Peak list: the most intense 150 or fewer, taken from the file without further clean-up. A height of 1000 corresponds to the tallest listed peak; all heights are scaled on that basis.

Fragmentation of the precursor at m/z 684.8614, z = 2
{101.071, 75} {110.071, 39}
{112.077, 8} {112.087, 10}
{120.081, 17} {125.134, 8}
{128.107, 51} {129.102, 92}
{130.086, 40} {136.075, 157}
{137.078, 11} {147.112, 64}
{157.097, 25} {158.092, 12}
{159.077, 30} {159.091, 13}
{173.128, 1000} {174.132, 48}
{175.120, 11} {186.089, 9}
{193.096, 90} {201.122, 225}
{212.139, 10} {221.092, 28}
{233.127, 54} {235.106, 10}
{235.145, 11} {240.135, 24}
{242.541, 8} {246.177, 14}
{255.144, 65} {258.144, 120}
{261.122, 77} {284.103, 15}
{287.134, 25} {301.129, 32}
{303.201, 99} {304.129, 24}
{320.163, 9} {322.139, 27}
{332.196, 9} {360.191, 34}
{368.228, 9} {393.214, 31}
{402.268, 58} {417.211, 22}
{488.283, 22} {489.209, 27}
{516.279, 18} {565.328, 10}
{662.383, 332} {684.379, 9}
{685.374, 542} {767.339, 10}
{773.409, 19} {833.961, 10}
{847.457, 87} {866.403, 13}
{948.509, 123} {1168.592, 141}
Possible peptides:
* TVGYTGQPYVGVK: confident
Modifications: none
Chemical formula: C63H97N15O19
Monoisotopic mass: 1367.7085 Da
Matched intensity: 76%
Bond coverage: 10 of 12
Measured neutral mass: 1367.708 Da
Cleavage: one end was not made by the enzyme
Residues whose order the peaks leave open: T1-V2, G6-Q7
Labelled peaks:
  101.071 immonium Q
  129.102 y1-H2O
  130.086 y1-NH3
  136.075 immonium Y
  137.078 immonium Y isotope
  147.112 y1
  157.097 internal VG
  159.077 internal TG
  173.128 a2
  174.132 a2 isotope
  193.096 internal GY-CO
  201.122 b2
  221.092 internal GY
  233.127 internal PY-CO
  240.135 b3-H2O
  246.177 y2
  258.144 b3
  261.122 internal PY
  287.134 internal TGQ
  303.201 y3
  304.129 internal GYT-H2O
  322.139 internal GYT
  360.191 internal PYV
  402.268 y4
  417.211 internal PYVG
  516.279 internal PYVGV
  565.328 y5
  662.383 y6
  773.409 y7-NH3
  847.457 y8
  948.509 y9
  1168.592 y11

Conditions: Protease used: trypsin. The instrument was Q Exactive. Charge deconvolution was applied to those fragments whose charge was readable.